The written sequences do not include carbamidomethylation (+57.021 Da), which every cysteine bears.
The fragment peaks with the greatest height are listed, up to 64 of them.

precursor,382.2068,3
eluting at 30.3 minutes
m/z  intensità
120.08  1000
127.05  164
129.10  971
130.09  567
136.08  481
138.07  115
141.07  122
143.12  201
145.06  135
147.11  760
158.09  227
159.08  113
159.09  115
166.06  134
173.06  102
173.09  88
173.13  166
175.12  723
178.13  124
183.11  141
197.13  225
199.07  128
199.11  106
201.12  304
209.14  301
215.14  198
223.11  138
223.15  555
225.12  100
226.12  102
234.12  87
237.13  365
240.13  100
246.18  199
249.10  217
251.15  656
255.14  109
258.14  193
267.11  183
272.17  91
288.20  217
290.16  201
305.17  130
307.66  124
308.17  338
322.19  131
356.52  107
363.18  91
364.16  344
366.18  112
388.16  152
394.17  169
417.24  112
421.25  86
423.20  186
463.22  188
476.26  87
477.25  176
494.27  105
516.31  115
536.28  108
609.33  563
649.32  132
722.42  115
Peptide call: N[+0.9840]GLHLPEHVK (95%)
Theoretical neutral mass: 1143.6037 Da
Precursor error: -4.4 ppm
Matched intensity: 35%
Backbone bonds with an ion: 5 of 9
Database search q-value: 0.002
Protein's organism: Mus musculus
Neutral mass: 1143.599 Da
Order not shown by the fragments: N1-G2, L3-H4, P6-H8
Assignments: 129.10 = y1-H2O+, 130.09 = y1-NH3+, 145.06 = a2+, 147.11 = y1+, 173.06 = b2+, 246.18 = y2+, 258.14 = a3+, 305.17 = y5++, 308.17 = internal GLH, 364.16 = internal PEH, 366.18 = internal EHV, 421.25 = internal GLHL, 423.20 = b4+, 477.25 = internal HLPE, 494.27 = y4-H2O+, 536.28 = b5+, 609.33 = y5+, 722.42 = y6+

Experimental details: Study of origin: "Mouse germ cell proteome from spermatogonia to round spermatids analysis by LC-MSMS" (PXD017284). The sample was prepared from Mus musculus. enzyme=trypsin. Spectra from Q Exactive HF, fragmentation method HCD.